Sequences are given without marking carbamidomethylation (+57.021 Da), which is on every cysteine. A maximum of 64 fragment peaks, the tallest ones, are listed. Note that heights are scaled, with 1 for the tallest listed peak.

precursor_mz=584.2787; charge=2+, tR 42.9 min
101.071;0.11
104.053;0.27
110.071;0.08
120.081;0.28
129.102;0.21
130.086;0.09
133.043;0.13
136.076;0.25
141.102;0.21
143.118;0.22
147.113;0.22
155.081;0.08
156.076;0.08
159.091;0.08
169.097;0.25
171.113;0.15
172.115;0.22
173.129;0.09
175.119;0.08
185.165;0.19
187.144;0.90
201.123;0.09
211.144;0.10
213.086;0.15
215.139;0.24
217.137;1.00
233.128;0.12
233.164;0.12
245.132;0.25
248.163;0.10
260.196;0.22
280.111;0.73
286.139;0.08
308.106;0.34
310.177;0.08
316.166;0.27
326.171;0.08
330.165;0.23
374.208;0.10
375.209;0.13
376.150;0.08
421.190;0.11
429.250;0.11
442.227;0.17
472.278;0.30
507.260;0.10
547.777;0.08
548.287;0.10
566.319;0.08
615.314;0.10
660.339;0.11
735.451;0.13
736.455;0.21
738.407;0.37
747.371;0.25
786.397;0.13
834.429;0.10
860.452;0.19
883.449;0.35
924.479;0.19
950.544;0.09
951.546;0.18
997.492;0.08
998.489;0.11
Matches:
- CFLSGMPDLK: near certain
Calculated mass: 1166.5464 Da | Intensity explained: 29% | Backbone bonds with an ion: 6 of 9 | Source protein: AP-2 complex subunit mu (AP2M, O23140) | Neutral mass: 1166.543 Da | Residues whose order the peaks leave open: C1-F2, G5-M6, P7-D8
Ion assignments: 104.053 immonium M, 120.081 immonium F, 129.102 y1-H2O, 130.086 y1-NH3, 133.043 a1, 147.113 y1, 260.196 y2, 280.111 a2, 308.106 b2, 326.171 int(PDL), 421.190 b3, 472.278 y4, 660.339 y6, 747.371 y7, 860.452 y8

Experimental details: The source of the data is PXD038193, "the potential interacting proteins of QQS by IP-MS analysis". Sample source (organism): Arabidopsis thaliana. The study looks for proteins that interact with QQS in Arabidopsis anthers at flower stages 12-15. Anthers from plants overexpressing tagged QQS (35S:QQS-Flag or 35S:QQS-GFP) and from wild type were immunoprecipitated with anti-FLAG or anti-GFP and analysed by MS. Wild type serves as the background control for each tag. Experimental condition: material: anthers; time: flower stage 12-15; genotype: QQS overexpression (35S:QQS-GFP); extract: anti-GFP immunoprecipitation. Digestion protease: trypsin. Mass spectrometer: LTQ. Fragmentation method: HCD.